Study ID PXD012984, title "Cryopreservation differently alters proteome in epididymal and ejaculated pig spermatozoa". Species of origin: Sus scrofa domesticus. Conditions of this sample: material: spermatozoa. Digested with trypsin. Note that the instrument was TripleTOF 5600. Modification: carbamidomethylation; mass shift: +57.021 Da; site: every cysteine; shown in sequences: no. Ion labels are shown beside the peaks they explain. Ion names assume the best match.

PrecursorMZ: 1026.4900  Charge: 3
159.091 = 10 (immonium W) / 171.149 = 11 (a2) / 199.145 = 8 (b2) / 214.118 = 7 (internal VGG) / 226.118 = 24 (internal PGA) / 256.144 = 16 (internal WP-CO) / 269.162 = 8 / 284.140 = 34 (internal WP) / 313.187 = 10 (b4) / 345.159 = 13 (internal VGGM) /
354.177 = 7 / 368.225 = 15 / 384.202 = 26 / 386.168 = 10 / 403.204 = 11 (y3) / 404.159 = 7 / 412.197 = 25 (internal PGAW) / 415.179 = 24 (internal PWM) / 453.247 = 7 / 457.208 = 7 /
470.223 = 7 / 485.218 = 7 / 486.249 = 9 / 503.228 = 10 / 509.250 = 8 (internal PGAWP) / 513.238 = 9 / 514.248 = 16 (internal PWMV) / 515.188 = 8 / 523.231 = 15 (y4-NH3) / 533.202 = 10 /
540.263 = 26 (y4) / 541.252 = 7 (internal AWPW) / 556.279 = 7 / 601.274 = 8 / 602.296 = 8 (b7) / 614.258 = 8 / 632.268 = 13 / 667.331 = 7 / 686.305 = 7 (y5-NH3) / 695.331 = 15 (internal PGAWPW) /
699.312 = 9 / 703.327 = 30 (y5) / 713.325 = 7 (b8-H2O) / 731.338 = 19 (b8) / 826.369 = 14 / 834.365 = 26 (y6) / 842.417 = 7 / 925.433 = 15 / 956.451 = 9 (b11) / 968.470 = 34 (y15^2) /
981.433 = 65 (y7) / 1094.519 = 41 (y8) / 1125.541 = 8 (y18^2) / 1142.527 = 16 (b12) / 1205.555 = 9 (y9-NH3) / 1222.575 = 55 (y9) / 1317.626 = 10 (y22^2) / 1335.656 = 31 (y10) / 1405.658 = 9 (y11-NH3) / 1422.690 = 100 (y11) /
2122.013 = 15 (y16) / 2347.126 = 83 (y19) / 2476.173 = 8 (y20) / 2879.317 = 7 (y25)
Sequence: VVGGMSAEPGAWPWMVSLQIFMYHNNR (confidence 0.99)
Modified residues: none
Backbone bonds with an ion: 17 of 26
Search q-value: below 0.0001
Observed mass: 3076.448 Da
Residues the ladder does not order: S6-A7, G10-A11, P13-V16, N25-R27